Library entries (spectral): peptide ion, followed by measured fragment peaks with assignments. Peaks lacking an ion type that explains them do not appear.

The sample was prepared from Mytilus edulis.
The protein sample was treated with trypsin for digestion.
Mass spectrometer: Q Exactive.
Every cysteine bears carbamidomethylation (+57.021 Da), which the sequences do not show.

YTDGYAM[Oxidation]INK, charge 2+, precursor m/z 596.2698
1028.458; 0.075 = y9
927.425; 0.101 = y8
863.422; 0.118 = y8-CH4SO
812.397; 0.087 = y7
691.372; 0.030 = y6-CH4SO
592.308; 0.076 = y5
374.238; 0.030 = y3
292.128; 0.039 = int. GYA
265.117; 0.035 = b2
261.155; 0.043 = y2
244.128; 0.037 = y2-NH3
237.122; 0.242 = a2
147.112; 0.165 = y1
136.075; 1.000 = Imm-Y
130.086; 0.110 = y1-NH3
129.102; 0.370 = y1-H2O
88.039; 0.031 = Imm-D
87.055; 0.031 = Imm-N
86.097; 0.385 = Imm-L/I
84.081; 0.242 = Imm-K-NH3
Confidence: secure

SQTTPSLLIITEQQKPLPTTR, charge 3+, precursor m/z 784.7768
1637.965; 0.116 = y14
1524.867; 0.357 = y13
1411.790; 0.752 = y12
1298.707; 0.644 = y11
1281.683; 0.079 = y11-NH3
1069.111; 0.093 = y19++
1068.624; 0.217 = y9
1051.603; 0.078 = y9-NH3
968.569; 0.622 = y17++ isotope
968.065; 0.451 = y17++
940.560; 0.230 = y8
819.485; 0.130 = y14++
812.499; 0.208 = y7
762.935; 0.073 = y13++
706.399; 0.092 = y12++
684.402; 1.000 = y6
649.862; 0.062 = y11++
637.425; 0.068 = int. PSLLII
524.343; 0.238 = int. PSLLI
474.266; 0.340 = y4
411.259; 0.399 = int. PSLL
400.183; 0.208 = b4-H2O
317.144; 0.111 = b3
299.135; 0.211 = b3-H2O
298.175; 0.269 = int. PSL
280.165; 0.205 = int. PSL-H2O
227.175; 0.101 = int. LL
216.098; 0.496 = b2
199.180; 0.112 = int. LL-CO
199.071; 0.107 = b2-NH3
198.087; 0.069 = b2-H2O
185.092; 0.272 = int. PS
175.118; 0.087 = y1
167.082; 0.111 = int. PS-H2O
Confidence: secure